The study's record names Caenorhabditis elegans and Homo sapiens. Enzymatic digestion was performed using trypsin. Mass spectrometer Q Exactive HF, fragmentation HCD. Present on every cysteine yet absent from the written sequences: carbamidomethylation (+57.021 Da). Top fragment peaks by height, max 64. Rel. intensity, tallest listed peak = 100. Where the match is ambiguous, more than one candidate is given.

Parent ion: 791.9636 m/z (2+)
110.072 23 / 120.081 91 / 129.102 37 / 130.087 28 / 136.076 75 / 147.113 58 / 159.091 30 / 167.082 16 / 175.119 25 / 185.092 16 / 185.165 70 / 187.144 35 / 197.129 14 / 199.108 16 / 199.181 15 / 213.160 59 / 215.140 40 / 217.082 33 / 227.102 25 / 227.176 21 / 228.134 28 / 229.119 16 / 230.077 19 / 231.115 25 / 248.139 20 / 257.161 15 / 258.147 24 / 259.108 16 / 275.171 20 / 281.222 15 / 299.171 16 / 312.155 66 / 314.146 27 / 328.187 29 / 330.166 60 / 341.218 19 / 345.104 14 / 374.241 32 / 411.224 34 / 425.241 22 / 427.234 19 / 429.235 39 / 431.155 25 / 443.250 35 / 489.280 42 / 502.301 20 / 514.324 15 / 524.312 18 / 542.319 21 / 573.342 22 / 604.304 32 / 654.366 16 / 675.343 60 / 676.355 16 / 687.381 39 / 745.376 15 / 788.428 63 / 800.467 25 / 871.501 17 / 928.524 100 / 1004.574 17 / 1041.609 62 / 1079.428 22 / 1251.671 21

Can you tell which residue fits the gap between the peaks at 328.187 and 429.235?
The step is 101.048; threonine (T) has residue mass 101.048 and matches it.

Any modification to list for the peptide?
None to report.

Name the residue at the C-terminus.
Lysine [K].

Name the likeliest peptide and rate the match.
VLDTLLGAINAQVQK - 99%

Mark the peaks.
129.102: y1-H2O, 130.087: y1-NH3, 147.113: y1, 185.165: a2, 213.160: b2, 257.161: y2-H2O, 258.147: y2-NH3, 275.171: y2, 299.171: internal-AIN, 312.155: internal-LDT-H2O, 314.146: internal-NAQ, 328.187: b3, 330.166: internal-LDT, 374.241: y3, 411.224: b4-H2O, 427.234: internal-INAQ, 429.235: b4, 443.250: internal-LDTL, 502.301: y4, 514.324: a5, 524.312: b5-H2O, 542.319: b5, 573.342: y5, 687.381: y6, 800.467: y7, 871.501: y8, 928.524: y9, 1041.609: y10

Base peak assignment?
That peak, m/z 928.524, is y9: the last 9 residues (GAINAQVQK), charge 1+.

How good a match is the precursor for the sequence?
The m/z calculates to 791.9618, so the error is +2.3 ppm.

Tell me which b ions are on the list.
b2, b3, b4 and b5.

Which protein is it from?
MOG interacting and ectopic P-granules protein 1 (mep-1, Q21502, Caenorhabditis elegans), residues 270 to 284.